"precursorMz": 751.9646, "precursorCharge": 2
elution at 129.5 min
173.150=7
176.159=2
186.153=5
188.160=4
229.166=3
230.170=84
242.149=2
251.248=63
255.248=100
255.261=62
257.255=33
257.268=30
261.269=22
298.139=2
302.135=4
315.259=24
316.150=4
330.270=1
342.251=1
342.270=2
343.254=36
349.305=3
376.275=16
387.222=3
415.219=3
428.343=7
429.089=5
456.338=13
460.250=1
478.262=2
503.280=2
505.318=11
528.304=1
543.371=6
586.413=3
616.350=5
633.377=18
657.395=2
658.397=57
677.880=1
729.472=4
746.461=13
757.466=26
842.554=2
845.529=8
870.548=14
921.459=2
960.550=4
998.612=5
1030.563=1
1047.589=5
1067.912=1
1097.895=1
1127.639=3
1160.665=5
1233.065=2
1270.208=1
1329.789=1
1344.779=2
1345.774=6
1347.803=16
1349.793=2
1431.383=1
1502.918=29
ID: [TMT6plex]-LISDVIQEK[TMT6plex] 99%
Calculated mass: 1501.9121 Da; Explained intensity: 50%; Bonds covered: 8 of 8; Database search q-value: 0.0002; From protein: Glycerol-3-phosphate dehydrogenase [NAD(+)] (A0A3Q2EBD1); Location: 132-140; Taxon: Cyprinodon variegatus; Neutral mass: 1501.915 Da; Residues whose order the peaks leave open: none
Matched peaks: 230.170 -> tag ion | 298.139 -> int. ISD-H2O | 302.135 -> int. SDV | 315.259 -> a(1) | 316.150 -> int. ISD | 343.254 -> b(1) | 376.275 -> y(1) | 415.219 -> int. ISDV | 428.343 -> a(2) | 456.338 -> b(2) | 505.318 -> y(2) | 543.371 -> b(3) | 616.350 -> y(3)-NH3 | 633.377 -> y(3) | 658.397 -> b(4) | 729.472 -> a(5) | 746.461 -> y(4) | 757.466 -> b(5) | 842.554 -> a(6) | 845.529 -> y(5) | 870.548 -> b(6) | 960.550 -> y(6) | 998.612 -> b(7) | 1030.563 -> y(7)-NH3 | 1047.589 -> y(7) | 1160.665 -> y(8) | 1502.918 -> p

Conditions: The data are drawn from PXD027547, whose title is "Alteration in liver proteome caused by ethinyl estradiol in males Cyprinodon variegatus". The origin of the sample is Cyprinodon variegatus. The protease here was trypsin. The mass spectrometer was LTQ Orbitrap Elite.